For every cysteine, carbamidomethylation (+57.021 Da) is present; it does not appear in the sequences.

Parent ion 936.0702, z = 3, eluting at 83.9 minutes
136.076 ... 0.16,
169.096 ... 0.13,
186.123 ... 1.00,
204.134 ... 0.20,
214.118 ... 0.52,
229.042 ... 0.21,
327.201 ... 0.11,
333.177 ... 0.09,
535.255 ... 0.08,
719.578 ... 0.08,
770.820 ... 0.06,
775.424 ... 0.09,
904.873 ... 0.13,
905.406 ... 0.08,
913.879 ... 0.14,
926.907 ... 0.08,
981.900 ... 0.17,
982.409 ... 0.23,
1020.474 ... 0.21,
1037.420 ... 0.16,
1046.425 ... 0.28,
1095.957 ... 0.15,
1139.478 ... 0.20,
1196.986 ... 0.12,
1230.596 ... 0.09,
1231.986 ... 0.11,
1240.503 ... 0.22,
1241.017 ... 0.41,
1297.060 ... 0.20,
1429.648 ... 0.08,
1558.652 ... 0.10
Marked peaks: a2 186.123 | y2 204.134 | b2 214.118 | b3 327.201 | y3 333.177 | y5 535.255 | y17++ 981.900 | y17++ isotope 982.409 | y9 1020.474 | y18-H2O++ 1037.420 | y18++ 1046.425 | y19++ 1095.957 | y20++ 1139.478 | y21++ 1196.986 | y22-NH3++ 1231.986 | y22++ 1240.503 | y23++ 1297.060 | y12 1429.648
Shortlist:
1. NVLSDSVESSDDEFFDAREEMAEGK (99%)
Elemental formula: C116H176N30O49S | Mass error: -1.3 ppm | Explained intensity: 70% | Backbone bonds with an ion: 12 of 24 | From protein: Membrane-associated phosphatidylinositol transfer protein 3 (PITPNM3, Q9BZ71) | Measured neutral mass: 2805.189 Da

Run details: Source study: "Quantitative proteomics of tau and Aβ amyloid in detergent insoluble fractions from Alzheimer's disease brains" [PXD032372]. This one is from Homo sapiens. The enzyme used for digestion was trypsin. Instrument: Orbitrap Eclipse, HCD.